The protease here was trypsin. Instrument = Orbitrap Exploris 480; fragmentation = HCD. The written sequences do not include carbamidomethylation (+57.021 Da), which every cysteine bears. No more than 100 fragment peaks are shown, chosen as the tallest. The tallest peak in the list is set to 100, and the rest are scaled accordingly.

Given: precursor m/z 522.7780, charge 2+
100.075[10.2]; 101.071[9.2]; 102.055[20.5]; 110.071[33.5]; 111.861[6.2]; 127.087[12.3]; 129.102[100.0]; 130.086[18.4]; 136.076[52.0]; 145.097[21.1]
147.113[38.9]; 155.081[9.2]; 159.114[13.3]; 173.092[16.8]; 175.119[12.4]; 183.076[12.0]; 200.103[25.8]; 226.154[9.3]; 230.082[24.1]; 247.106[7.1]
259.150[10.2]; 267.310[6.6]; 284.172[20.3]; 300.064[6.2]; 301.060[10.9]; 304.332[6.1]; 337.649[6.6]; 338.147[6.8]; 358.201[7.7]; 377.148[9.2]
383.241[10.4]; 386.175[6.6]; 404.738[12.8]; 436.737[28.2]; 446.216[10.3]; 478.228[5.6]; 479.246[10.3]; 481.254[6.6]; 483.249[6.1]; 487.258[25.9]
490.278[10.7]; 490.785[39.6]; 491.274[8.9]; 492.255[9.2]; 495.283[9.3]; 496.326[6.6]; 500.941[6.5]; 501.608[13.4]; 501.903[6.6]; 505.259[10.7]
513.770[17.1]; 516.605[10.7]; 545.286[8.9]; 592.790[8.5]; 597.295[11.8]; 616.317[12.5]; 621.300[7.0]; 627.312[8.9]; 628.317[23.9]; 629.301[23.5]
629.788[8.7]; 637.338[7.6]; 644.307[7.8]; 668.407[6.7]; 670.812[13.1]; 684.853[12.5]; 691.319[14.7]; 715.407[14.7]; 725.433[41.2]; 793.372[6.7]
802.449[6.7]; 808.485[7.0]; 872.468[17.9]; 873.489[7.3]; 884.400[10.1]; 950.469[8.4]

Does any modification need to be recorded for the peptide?
Yes. Mods: oxidation on M3.

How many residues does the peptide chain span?
Its length is 10 residues.

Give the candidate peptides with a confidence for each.
ATM(+15.99)GATIVHK
Assignment confidence: very strong, 99%
Competing matches: n/a

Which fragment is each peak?
mz,ion
147.11,y1
284.17,y2
383.24,y3
496.33,y4
668.41,y6
725.43,y7
872.47,y8
436.74,y8 2+
487.26,y9 2+
173.09,b2
377.15,b4
129.10,y1-H2O
130.09,y1-NH3
404.74,y8-CH4SO 2+
155.08,b2-H2O
644.31,b7-H2O
145.10,a2
513.77,precursor-H2O 2+
110.07,imm. H